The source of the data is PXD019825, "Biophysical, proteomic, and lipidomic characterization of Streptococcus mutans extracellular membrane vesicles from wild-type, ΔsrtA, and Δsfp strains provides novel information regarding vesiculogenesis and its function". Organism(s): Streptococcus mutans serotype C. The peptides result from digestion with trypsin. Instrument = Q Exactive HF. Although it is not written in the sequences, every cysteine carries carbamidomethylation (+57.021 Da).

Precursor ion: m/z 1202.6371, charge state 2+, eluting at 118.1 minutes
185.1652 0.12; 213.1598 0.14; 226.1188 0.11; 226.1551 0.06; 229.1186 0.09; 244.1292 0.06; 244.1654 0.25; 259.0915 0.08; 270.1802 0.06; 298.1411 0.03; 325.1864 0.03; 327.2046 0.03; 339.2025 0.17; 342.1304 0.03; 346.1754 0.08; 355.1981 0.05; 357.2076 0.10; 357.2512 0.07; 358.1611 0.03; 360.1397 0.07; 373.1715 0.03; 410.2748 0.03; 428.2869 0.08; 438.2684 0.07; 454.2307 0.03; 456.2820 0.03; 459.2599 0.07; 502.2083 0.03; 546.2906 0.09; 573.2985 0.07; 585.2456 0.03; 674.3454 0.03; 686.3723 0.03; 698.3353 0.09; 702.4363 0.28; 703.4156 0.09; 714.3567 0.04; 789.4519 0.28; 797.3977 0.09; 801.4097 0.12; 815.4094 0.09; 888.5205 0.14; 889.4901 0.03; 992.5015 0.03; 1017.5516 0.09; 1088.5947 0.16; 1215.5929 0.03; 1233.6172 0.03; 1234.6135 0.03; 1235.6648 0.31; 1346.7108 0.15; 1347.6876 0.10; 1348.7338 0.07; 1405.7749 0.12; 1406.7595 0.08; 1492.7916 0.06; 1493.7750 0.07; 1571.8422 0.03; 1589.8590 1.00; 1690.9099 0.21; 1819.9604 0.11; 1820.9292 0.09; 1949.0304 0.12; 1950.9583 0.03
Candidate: LVGSVEETPSGIFAEVSPTFLPK, probability 99%
Monoisotopic mass: 2403.2573 Da; Precursor mass error: +1.0 ppm; Explained intensity: 73%; Bonds covered: 17 of 22; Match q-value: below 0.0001; From protein: Homoserine dehydrogenase (IGS65_003390, A0AAX1K4B2); Location: 249-271; Observed mass: 2403.260 Da
Annotation:
185.1652: a2
213.1598: b2
226.1188: internal-VGS-H2O
226.1551: y2-H2O
229.1186: internal-VE
244.1292: internal-VGS
244.1654: y2
259.0915: internal-EE
270.1802: b3
339.2025: b4-H2O
342.1304: internal-EET-H2O
346.1754: internal-PTF
355.1981: internal-PSGI
357.2076: b4
357.2512: y3
358.1611: internal-VEE
360.1397: internal-EET
373.1715: internal-GSVE
428.2869: a5
438.2684: b5-H2O
456.2820: b5
459.2599: internal-PTFL
573.2985: internal-PSGIFA
686.3723: a7
714.3567: b7
789.4519: y7
797.3977: b8-H2O
815.4094: b8
888.5205: y8
1017.5516: y9
1088.5947: y10
1235.6648: y11
1348.7338: y12
1405.7749: y13
1492.7916: y14
1571.8422: y15-H2O
1589.8590: y15
1690.9099: y16
1819.9604: y17